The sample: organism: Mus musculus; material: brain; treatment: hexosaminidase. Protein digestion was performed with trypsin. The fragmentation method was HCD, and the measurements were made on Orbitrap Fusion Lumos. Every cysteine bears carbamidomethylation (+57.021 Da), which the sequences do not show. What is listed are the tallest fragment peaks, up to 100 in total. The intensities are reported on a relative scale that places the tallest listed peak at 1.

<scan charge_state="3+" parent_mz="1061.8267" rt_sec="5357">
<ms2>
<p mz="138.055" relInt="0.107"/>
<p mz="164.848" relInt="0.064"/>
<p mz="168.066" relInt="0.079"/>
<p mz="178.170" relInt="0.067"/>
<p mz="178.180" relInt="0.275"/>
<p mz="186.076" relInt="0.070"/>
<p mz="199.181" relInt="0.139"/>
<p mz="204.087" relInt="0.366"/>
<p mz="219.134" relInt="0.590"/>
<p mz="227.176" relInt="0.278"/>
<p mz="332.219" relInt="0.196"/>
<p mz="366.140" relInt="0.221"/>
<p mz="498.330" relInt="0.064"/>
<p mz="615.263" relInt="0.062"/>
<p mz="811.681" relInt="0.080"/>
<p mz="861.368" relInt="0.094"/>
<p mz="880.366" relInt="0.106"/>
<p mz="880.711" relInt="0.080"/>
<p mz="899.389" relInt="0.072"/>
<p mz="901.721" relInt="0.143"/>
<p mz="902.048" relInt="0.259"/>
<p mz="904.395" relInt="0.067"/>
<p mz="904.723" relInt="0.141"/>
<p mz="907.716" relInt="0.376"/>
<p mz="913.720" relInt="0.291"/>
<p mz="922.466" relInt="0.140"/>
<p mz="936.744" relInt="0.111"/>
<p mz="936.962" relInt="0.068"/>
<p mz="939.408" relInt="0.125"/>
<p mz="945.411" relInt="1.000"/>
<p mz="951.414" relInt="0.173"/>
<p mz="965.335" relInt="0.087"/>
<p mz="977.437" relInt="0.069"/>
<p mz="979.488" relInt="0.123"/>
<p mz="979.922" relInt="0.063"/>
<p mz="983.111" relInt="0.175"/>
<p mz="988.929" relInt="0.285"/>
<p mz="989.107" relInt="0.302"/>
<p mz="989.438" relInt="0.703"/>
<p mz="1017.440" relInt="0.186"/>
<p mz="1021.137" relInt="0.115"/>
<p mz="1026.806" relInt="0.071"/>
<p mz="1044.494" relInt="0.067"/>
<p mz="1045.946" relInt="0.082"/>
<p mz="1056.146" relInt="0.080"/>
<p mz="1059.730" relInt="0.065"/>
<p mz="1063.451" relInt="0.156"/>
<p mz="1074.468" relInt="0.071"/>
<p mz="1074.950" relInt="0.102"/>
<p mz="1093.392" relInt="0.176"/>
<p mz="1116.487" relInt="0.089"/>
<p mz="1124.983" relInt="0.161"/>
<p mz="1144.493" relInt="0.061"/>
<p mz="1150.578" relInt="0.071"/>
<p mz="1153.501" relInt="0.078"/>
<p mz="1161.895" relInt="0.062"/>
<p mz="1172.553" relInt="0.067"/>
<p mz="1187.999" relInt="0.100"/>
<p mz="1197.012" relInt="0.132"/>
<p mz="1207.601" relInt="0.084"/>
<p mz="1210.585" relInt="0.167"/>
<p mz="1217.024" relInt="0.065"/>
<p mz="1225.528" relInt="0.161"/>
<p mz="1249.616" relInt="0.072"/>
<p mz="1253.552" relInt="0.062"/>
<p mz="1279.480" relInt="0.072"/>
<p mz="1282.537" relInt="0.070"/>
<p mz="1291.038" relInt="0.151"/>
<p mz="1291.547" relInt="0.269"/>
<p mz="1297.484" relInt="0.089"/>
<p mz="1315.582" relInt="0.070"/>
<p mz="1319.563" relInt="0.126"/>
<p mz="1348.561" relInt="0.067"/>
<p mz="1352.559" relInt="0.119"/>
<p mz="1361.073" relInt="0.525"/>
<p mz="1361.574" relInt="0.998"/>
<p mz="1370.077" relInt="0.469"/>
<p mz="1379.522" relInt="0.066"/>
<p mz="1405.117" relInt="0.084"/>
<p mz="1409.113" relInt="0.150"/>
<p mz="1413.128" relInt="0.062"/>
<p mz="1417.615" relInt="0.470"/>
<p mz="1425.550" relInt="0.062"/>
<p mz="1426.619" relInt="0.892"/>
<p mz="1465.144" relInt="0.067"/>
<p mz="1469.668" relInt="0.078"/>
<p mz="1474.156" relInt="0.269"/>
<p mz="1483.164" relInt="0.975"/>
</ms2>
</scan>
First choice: EAESCDCLQGFQLTHSLGGGTGSGMGTLLIS
P(correct): 0.50
Not ruled out: EAESCDCLQGFQLTHSLGGGTGSGMGTLLLS (0.50)
Precursor neutral mass: 3182.458 Da
Peaks accounted for (first sequence):
- 199.181: internal LL-28
- 219.134: y2
- 227.176: internal LL
- 332.219: y3
- 965.335: b8
- 979.922: b17-18^2+
- 988.929: b17^2+
- 1017.440: b18^2+
- 1045.946: b19^2+
- 1056.146: precursor-17^3+
- 1074.468: b20^2+
- 1093.392: b9
- 1124.983: b21^2+
- 1144.493: b22-18^2+
- 1150.578: y13
- 1153.501: b22^2+
- 1187.999: b23-18^2+
- 1197.012: b23^2+
- 1207.601: y14
- 1225.528: b24^2+
- 1279.480: b11-18
- 1282.537: b25-17^2+
- 1291.038: b25^2+
- 1291.547: b25^2+ isotope
- 1297.484: b11
- 1319.563: b26^2+
- 1361.073: b27-18^2+
- 1361.574: b27-17^2+
- 1370.077: b27^2+
- 1417.615: b28-18^2+
- 1425.550: b12
- 1426.619: b28^2+
- 1474.156: b29-18^2+
- 1483.164: b29^2+